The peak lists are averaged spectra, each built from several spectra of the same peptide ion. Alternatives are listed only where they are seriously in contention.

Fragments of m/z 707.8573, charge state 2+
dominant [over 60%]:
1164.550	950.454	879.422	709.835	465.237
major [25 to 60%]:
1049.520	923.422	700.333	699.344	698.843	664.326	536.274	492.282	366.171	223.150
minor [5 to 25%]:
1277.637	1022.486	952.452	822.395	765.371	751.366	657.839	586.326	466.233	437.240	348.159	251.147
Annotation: 492.282: y4; 664.326: y6 +GD; 765.371: y7 +T; 822.395: y8 +G; 879.422: y9 +G; 950.454: y10 +A; 1049.520: y11 +V; 1164.550: y12 +D; 1277.637: y13 +L; 251.147: b2 +HL; 366.171: b3 +D; 465.237: b4 +V; 536.274: b5 +A; 751.366: b8 +GGT; 923.422: b10 +GD; 1022.486: b11 +V; 348.159: b3-H2O; 223.150: a2; 437.240: a4; 698.843: precursor-H2O²⁺; 699.344: precursor-NH3²⁺; 466.233: b4 isotope
Best match: HLDVAGGTGDVAFR, confident
Calculated monoisotopic mass: 1413.7001 Da | Explained intensity: 83% | Bonds covered: 10 of 13

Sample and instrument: Sample origin: Zea mays. The data were collected using CID fragmentation.